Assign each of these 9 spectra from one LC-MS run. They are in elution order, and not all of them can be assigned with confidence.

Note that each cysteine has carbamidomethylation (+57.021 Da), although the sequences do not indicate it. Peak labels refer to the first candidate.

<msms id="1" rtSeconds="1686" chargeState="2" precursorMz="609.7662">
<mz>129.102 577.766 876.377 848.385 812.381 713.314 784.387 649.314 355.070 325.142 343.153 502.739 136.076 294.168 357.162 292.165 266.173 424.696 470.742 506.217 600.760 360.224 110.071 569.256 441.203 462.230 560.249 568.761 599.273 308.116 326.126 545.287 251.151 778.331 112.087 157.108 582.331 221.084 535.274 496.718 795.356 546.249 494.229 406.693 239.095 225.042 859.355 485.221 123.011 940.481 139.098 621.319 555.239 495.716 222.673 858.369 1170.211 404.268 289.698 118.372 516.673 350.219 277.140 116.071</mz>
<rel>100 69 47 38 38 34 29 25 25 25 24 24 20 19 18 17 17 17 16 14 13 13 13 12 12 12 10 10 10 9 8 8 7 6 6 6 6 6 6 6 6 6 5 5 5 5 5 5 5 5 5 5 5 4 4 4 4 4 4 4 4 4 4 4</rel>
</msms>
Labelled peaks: nothing assigned
Plausible peptides: unassigned

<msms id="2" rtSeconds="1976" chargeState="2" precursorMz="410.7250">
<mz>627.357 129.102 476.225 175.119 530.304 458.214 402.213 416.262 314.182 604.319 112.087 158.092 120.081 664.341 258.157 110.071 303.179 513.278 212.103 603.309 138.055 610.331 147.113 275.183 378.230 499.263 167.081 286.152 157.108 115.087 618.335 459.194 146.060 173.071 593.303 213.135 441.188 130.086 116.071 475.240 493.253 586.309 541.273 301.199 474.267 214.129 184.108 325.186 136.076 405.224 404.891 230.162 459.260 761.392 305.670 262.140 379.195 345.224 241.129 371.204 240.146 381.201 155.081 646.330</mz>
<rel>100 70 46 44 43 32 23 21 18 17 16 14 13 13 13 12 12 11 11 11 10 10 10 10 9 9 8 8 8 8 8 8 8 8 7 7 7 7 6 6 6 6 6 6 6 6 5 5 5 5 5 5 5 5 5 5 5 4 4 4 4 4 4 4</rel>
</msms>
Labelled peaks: nothing assigned
Plausible peptides: not identified

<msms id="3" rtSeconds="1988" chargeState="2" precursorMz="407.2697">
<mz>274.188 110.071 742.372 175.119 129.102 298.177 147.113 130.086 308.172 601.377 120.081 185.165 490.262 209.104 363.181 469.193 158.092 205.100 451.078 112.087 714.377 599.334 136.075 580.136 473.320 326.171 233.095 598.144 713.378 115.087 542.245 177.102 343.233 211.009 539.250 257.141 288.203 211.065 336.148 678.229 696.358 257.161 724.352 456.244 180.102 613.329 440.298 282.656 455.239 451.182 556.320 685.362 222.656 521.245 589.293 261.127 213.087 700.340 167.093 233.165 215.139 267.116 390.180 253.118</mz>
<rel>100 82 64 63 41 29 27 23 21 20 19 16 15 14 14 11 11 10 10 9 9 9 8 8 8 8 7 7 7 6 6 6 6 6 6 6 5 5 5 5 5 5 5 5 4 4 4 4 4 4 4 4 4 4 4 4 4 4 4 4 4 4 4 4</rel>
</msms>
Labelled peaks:
  129.102 y1-H2O
  147.113 y1
  130.086 y1-NH3
  601.377 y5
  185.165 a2
  112.087 immonium R-NH3
  473.320 y4
Plausible peptides:
#1 VIQGIRK: low, 55%
#2 anything else: low, 45%

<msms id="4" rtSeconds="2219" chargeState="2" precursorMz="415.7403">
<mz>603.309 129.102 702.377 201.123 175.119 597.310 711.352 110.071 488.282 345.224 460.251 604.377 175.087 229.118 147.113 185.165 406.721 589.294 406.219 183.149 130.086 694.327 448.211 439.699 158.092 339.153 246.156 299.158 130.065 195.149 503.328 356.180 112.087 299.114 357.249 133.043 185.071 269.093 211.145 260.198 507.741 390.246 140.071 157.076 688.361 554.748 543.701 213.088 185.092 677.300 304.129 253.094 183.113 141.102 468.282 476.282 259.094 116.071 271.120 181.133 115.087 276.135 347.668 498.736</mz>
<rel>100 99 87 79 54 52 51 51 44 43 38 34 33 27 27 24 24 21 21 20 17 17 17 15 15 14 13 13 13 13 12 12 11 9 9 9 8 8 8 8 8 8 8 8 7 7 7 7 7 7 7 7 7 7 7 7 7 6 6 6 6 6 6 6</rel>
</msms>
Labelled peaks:
  702.377 y6
  175.119 y1
  589.294 y5
  158.092 y1-NH3
  112.087 immonium R-NH3
Plausible peptides:
#1 KLAVEDR: low, 50%
#2 KLDEIGR: very low, 10%
#3 anything else: low, 40%

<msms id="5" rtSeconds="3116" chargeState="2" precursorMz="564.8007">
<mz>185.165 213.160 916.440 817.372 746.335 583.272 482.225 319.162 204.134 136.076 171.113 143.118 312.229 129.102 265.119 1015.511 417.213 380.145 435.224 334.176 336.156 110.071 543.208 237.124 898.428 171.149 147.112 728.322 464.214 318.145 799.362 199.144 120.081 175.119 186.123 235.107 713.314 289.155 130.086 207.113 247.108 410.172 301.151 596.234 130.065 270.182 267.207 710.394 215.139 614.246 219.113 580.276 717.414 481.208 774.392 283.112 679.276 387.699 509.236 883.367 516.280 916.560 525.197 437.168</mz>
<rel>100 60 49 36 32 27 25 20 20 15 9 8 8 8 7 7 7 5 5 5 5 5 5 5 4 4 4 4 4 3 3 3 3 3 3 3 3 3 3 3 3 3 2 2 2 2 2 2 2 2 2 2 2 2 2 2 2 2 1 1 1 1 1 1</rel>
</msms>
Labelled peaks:
  185.165 a2
  213.160 b2
  916.440 y8
  817.372 y7
  746.335 y6
  583.272 y5
  482.225 y4
  319.162 y3
  204.134 y2
  136.076 immonium Y
  171.113 internal VA
  143.118 internal VA-CO
  312.229 b3
  129.102 y1-H2O
  265.119 internal YT
  1015.511 y9
  380.145 internal TYD
  435.224 internal VAYT
  334.176 internal VAY
  336.156 internal AYT
  543.208 internal YTYD
  237.124 internal YT-CO
  898.428 y8-H2O
  171.149 internal VV-CO
  147.112 y1
  728.322 y6-H2O
  464.214 y4-H2O
  318.145 internal AYT-H2O
  799.362 y7-H2O
  199.144 internal VV
  186.123 y2-H2O
  235.107 internal AY
  130.086 y1-NH3
  207.113 internal AY-CO
  247.108 internal YT-H2O
  301.151 y3-H2O
  270.182 internal VVA
  437.168 internal TYDG
Plausible peptides:
#1 IVVAYTYDGK: high, 99%
Modifications: none; Share of listed intensity explained: 90%; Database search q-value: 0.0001; Order not shown by the fragments: none

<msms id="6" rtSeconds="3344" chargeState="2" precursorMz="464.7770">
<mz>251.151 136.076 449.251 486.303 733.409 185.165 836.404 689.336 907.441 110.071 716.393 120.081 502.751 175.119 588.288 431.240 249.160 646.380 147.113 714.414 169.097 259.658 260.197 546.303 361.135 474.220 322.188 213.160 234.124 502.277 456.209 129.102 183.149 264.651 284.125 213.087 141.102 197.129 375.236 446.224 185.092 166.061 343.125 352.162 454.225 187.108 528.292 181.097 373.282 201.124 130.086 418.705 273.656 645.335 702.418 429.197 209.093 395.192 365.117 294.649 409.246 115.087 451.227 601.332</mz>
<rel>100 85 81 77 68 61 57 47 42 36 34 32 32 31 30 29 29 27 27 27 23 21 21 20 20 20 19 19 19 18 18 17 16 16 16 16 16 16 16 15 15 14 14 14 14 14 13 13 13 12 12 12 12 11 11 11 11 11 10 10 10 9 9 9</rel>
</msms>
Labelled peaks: nothing assigned
Plausible peptides: not identified
Part of the spectrum fits: LHPTPISGTDLLK, charge 3, m/z 464.60; its peaks: y1 147.113, b2 251.151, y2 260.197, y3 373.282, b4 449.251, b5 546.303, y6 646.380, y7 733.409

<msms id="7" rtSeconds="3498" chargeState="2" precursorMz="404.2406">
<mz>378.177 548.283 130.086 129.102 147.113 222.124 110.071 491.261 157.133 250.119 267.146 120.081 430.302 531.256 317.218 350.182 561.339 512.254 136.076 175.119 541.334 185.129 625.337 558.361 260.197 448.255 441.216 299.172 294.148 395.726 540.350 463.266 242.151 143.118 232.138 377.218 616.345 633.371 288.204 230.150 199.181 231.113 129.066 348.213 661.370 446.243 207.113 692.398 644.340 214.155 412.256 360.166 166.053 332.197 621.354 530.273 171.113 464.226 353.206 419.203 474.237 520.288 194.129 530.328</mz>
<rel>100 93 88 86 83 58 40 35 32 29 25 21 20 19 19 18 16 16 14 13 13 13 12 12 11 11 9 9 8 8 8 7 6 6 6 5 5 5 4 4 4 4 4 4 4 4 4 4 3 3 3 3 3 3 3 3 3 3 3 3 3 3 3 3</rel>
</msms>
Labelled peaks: nothing assigned
Plausible peptides: no reliable match

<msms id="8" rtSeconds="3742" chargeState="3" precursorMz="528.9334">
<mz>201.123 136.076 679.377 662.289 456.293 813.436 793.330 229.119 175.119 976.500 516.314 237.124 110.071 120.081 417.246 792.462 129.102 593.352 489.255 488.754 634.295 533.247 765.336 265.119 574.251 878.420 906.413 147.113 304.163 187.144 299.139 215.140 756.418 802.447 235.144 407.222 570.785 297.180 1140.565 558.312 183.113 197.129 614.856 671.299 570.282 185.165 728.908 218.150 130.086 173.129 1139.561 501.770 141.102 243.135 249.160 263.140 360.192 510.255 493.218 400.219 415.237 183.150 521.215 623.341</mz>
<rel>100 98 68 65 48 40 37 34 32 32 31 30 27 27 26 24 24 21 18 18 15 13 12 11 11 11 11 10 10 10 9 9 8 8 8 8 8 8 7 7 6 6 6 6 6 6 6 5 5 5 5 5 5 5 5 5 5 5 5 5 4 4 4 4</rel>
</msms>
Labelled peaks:
  136.076 immonium Y
  679.377 y5
  175.119 y1
  516.314 y4
  417.246 y3
  533.247 b5
  906.413 b8
  304.163 y2
  570.785 y9++ 13C
  1140.565 y9 13C
  570.282 y9++
  1139.561 y9
  400.219 y3-NH3
Plausible peptides:
#1 QM(ox)GLSIMEYVIER: very low, 35%
#2 QMGLSIM(ox)EYVIER: very low, 20%
#3 anything else: low, 45%

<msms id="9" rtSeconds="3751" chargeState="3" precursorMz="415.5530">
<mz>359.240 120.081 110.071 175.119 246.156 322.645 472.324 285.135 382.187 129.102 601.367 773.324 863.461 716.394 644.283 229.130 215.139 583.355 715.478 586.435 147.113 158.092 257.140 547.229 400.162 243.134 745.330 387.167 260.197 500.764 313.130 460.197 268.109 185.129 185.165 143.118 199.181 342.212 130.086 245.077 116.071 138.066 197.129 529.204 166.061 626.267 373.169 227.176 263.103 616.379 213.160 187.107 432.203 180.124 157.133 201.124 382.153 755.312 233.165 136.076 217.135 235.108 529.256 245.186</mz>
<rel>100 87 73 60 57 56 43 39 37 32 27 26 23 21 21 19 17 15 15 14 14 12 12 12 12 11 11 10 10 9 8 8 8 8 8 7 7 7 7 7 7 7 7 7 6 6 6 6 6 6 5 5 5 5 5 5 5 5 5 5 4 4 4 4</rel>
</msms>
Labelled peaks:
  359.240 y3
  120.081 immonium F
  110.071 immonium H
  175.119 y1
  246.156 y2
  322.645 b5++
  472.324 y4
  285.135 internal FH
  382.187 b3
  601.367 y5
  773.324 b6
  863.461 y7
  716.394 y6
  644.283 b5
  229.130 y2-NH3
  215.139 internal EL-CO
  583.355 y5-H2O
  158.092 y1-NH3
  257.140 internal FH-CO
  547.229 internal FHFD
  400.162 internal HFD
  243.134 internal EL
  745.330 a6
  387.167 b6++
  500.764 y8++
  185.129 internal LA
  199.181 internal LL-CO
  342.212 y3-NH3
  245.077 internal DE
  529.204 internal HFDE
  626.267 b5-H2O
  227.176 internal LL
  263.103 internal FD
  432.203 internal FHF
  180.124 y3++
  157.133 internal LA-CO
  755.312 b6-H2O
  217.135 a2
  235.108 internal FD-CO
  529.256 b4
Plausible peptides:
#1 PFHFDELLAR: fairly high, 90%
Modifications: none; Share of listed intensity explained: 82%; Order not shown by the fragments: P1-F2

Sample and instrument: The protein sample was treated with trypsin for digestion. Precursors were fragmented using HCD; instrument: Orbitrap Exploris 480.